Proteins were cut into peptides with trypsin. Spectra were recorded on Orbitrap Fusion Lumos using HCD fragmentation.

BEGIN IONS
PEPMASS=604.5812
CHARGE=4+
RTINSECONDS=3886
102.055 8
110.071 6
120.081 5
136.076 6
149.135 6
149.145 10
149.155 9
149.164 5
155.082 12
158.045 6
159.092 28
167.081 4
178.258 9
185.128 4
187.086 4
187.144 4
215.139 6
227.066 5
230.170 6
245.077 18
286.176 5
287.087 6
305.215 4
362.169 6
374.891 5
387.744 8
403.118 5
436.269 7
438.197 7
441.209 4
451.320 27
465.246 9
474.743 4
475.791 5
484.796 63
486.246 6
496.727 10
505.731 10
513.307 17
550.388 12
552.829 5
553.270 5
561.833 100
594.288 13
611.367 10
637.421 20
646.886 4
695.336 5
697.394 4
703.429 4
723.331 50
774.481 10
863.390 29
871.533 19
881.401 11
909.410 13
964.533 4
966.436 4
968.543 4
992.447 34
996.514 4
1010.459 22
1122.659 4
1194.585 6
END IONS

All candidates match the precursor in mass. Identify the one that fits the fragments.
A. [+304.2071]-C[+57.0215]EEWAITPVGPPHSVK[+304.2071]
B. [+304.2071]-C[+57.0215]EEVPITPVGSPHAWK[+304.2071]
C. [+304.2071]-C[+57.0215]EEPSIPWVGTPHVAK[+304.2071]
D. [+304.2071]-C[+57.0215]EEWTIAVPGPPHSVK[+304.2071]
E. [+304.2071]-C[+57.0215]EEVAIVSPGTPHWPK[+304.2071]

Answer: D, [+304.2071]-C[+57.0215]EEWTIAVPGPPHSVK[+304.2071].

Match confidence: firm
What each peak is:
102.055,imm(E)
110.071,imm(H)
155.082,internal PG
159.092,imm(W)
185.128,internal IA
187.144,internal TI-CO
215.139,internal TI
286.176,internal TIA
305.215,cleaved tag
374.891,y(8)+++
387.744,y(4)++
436.269,y(5)++
451.320,y(1)+
465.246,b(1)+
475.791,y(6)-H2O++
484.796,y(6)++
486.246,internal PGPPH
513.307,y(7)++
550.388,y(2)+
552.829,y(8)-H2O++
561.833,y(8)++
594.288,b(2)+
611.367,y(9)++
637.421,y(3)+
646.886,y(10)++
695.336,a(3)+
703.429,y(11)++
723.331,b(3)+
774.481,y(4)+
871.533,y(5)+
909.410,b(4)+
992.447,b(5)-H2O+
1010.459,b(5)+
1122.659,y(8)+
1194.585,b(7)+